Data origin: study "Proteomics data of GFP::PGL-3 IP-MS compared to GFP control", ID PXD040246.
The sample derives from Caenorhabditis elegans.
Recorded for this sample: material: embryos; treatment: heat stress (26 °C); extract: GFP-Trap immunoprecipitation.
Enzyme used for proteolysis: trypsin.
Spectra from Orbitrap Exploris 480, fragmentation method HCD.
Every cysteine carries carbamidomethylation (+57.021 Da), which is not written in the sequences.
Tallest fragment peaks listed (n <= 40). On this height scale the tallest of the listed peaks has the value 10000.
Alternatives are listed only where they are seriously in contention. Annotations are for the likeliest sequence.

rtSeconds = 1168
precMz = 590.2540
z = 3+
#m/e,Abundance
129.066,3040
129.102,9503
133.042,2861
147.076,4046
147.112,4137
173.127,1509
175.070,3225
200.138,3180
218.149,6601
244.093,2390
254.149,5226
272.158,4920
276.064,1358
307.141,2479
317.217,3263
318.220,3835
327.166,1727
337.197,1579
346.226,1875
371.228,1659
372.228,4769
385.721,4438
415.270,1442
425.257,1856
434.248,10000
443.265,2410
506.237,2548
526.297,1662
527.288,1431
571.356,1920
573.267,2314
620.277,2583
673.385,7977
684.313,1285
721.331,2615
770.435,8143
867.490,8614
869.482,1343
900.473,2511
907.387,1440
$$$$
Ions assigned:
* 147.112 = y1 +K
* 307.141 = y2 +C
* 506.237 = y4 +AQ
* 620.277 = y5 +N
* 721.331 = y6 +T
* 907.387 = y8 +DA
* 129.066 = b2 +AG
* 129.102 = y1-H2O
* 684.313 = b7-H2O
* 133.042 = imm(C(cam))
Candidate: AGTTEEICDATNAQCK - highly likely, 90%
Mods: only the fixed ones | Theoretical neutral mass: 1767.7404 Da | Mass error: -0.1 ppm | Bonds covered: 7 of 15 | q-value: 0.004 | From protein: Laminin-like protein epi-1 (epi-1, Q21313) | Species: Caenorhabditis elegans | Residues the ladder does not order: A1-G2, T3-C8, D9-A10, A13-Q14